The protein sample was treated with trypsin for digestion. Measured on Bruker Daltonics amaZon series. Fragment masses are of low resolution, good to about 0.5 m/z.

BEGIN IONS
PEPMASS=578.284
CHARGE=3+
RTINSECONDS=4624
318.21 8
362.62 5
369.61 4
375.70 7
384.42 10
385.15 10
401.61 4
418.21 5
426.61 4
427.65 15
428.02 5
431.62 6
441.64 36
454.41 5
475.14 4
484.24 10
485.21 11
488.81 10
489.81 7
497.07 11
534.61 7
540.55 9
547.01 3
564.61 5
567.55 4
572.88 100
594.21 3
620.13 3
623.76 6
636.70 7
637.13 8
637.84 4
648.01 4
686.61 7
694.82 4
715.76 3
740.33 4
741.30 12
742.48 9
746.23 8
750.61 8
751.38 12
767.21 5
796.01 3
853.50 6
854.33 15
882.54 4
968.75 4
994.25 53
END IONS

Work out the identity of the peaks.
740.33 (y6); 853.50 (y7); 427.65 (y7²⁺); 484.24 (y8²⁺); 540.55 (y9²⁺); 384.42 (b7²⁺); 497.07 (b9²⁺); 750.61 (b13²⁺); 741.30 (b13-H2O²⁺)

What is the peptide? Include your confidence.
#1 DKGEHSLIIYDDLSK - 0.90

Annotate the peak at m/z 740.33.
m/z 740.33, ion y6, the last 6 residues (YDDLSK), charge 1+.

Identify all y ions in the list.
y6, y7, y8 and y9.

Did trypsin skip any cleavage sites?
It contains 1, located after K2.